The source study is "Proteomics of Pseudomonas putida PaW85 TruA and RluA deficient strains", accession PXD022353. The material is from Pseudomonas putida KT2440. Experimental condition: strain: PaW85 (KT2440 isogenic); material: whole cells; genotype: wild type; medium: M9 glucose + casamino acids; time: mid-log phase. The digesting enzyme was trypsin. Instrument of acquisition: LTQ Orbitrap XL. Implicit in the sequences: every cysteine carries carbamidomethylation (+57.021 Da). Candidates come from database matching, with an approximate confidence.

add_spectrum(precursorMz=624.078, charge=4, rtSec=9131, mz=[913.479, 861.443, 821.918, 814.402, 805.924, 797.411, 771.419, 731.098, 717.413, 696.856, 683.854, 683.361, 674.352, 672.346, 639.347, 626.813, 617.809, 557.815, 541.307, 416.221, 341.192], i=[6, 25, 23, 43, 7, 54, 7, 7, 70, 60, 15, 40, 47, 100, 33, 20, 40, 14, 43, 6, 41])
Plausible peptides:
#1 SLDRNIDVHTTLIDQVMTVHGK picked at isotope +1	0.70
#2 SLDRNIDIHSTLIDQVMTVHGK picked at isotope +1	0.15
Precursor neutral mass: 2492.283 Da (M+1 peak)
Marked peaks for the leading candidate: 341.192: y3, 541.307: y5, 672.346: y6, 771.419: y7, 674.352: y18 3+, 814.402: b7, 913.479: b8, 626.813: b11 2+, 683.361: b12 2+, 797.411: b14 2+, 861.443: b15 2+, 617.809: b11-H2O 2+